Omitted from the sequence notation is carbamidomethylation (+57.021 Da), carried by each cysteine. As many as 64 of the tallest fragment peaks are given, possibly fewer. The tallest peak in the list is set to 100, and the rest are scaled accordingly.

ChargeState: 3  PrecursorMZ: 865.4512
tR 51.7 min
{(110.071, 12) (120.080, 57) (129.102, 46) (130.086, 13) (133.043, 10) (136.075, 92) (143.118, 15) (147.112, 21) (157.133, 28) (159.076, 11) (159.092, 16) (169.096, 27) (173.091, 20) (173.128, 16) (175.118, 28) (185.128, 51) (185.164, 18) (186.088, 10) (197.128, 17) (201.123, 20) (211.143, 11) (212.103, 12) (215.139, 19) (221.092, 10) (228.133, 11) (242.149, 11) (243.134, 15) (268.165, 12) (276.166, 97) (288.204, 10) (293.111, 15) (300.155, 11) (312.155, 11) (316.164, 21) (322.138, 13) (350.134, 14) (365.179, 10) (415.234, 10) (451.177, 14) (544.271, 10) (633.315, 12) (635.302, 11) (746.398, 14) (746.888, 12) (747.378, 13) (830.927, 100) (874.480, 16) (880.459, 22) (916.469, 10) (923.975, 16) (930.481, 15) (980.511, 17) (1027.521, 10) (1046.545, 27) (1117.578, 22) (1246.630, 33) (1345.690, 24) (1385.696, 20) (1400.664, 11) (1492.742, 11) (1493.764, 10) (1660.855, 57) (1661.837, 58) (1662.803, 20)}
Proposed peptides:
- IATGYELSVPAFVEAGDKIEIDTR: 99%
Monoisotopic mass: 2593.3275 Da; Precursor error: +1.6 ppm; Bonds covered: 14 of 23; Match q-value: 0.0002
Peak annotations:
  830.93 y_15++
  276.17 y_2
  136.08 Imm-Y
  120.08 Imm-F
  1660.86 y_15
  185.13 b_2
  1246.63 y_11
  175.12 y_1
  157.13 a_2
  169.10 internal-PA
  1046.55 y_9
  1345.69 y_12
  1117.58 y_10
  880.46 y_16++
  316.16 internal-PAF
  201.12 internal-LS
  173.09 internal-AT
  215.14 internal-EL-CO
  980.51 y_18++
  197.13 internal-VP
  923.98 y_17++
  173.13 internal-LS-CO
  243.13 internal-EL
  293.11 internal-YE
  451.18 internal-TGYE
  350.13 internal-GYE
  746.40 y_6
  322.14 internal-TGY
  268.17 b_3-H2O
  633.32 y_5
  746.89 y_13++
  159.08 internal-TG
  1492.74 y_13
  300.16 internal-VEA
  635.30 b_6
  544.27 internal-PAFVE
  415.23 internal-VPAF
  221.09 internal-GY
  916.47 b_9-H2O

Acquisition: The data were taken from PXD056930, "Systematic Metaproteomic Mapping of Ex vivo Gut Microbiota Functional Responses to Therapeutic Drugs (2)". Ex vivo fecal microbiota cultured with drugs; proteins trypsin-digested; label-free nanoLC-MS/MS on C18 tip column, 1 h gradient, Orbitrap Exploris 480, DDA top-15 HCD. Digestion enzyme: trypsin. Spectra were acquired by HCD fragmentation; the instrument was Orbitrap Exploris 480.